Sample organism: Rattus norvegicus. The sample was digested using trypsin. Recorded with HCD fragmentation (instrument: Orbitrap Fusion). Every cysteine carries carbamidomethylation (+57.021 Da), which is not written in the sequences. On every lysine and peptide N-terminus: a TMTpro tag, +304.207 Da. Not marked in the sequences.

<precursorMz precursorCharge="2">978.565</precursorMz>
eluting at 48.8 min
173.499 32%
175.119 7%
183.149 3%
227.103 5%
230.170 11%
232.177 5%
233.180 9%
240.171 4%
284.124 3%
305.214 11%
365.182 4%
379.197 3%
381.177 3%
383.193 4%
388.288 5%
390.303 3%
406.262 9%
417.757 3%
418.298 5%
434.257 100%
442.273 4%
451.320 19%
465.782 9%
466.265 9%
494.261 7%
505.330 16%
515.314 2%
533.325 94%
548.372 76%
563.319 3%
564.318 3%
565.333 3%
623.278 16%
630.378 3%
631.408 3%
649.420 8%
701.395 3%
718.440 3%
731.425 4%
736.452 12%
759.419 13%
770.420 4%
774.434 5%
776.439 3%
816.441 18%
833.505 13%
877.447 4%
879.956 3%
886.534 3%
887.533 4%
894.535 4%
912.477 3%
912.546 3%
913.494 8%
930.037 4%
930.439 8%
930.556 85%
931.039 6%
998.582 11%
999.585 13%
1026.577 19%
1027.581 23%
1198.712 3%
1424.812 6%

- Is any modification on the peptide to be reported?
  No, there is none to report.

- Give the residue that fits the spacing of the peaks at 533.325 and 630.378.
  A difference of 97.053 is observed; it matches proline (P), residue mass 97.053.

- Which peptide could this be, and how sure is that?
  EVPEGPIPPSTPK
Confidence in the match: very high

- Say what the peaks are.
  227.103 is int(PE) | 284.124 is int(PEG) | 305.214 is whole tag | 381.177 is int(PEGP) | 383.193 is int(VPEG) | 406.262 is a1 | 434.257 is b1 | 451.320 is y1 | 465.782 is y6²⁺ | 494.261 is int(PEGPI) | 505.330 is a2 | 515.314 is b2-H2O | 533.325 is b2 | 548.372 is y2 | 630.378 is b3 | 631.408 is y3-H2O | 649.420 is y3 | 718.440 is y4-H2O | 731.425 is a4 | 736.452 is y4 | 759.419 is b4 | 816.441 is b5 | 833.505 is y5 | 912.546 is y6-H2O | 913.494 is b6 | 930.556 is y6 | 998.582 is a7 | 999.585 is a7 iso1 | 1026.577 is b7 | 1027.581 is b7 iso1

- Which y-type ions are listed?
  y1, y2, y3, y4, y5 and y6.

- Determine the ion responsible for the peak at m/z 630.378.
  Peak m/z 630.378 -> b3: the first 3 residues (EVP), charge 1+.

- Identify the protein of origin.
  Beta-galactosidase (Glb1, A6I3N5), residues 360 to 372.

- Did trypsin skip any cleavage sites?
  No, none.